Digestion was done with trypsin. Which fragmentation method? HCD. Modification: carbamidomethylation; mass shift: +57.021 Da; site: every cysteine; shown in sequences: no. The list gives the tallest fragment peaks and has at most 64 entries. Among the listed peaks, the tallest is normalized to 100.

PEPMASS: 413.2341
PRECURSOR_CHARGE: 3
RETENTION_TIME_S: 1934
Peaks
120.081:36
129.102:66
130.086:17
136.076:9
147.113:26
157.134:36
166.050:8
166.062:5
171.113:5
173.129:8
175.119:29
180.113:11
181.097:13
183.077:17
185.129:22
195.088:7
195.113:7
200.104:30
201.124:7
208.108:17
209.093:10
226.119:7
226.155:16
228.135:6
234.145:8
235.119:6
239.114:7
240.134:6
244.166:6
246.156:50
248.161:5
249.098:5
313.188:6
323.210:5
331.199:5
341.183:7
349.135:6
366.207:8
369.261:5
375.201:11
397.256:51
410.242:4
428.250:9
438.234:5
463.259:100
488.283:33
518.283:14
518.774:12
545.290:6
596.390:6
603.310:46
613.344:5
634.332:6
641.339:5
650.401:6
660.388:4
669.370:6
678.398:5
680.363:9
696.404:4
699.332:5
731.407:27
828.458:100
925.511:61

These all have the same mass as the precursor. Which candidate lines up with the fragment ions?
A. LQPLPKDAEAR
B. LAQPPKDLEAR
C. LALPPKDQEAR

B. Per candidate, the matched b and y ions number 3 for A, 13 for B and 4 for C.

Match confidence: very strong
Fragment annotation: [(157.134, "a2"), (175.119, "y1"), (185.129, "b2"), (195.113, "internal-PP"), (200.104, "internal-AQ"), (226.119, "internal-QP"), (226.155, "internal-PK"), (246.156, "y2"), (313.188, "b3"), (323.210, "internal-PPK"), (341.183, "internal-PKD"), (366.207, "y6++"), (375.201, "y3"), (410.242, "b4"), (438.234, "internal-PPKD"), (463.259, "y8++"), (488.283, "y4"), (518.283, "y9-H2O++"), (518.774, "y9-NH3++"), (603.310, "y5"), (680.363, "internal-PPKDLE"), (731.407, "y6"), (828.458, "y7"), (925.511, "y8")]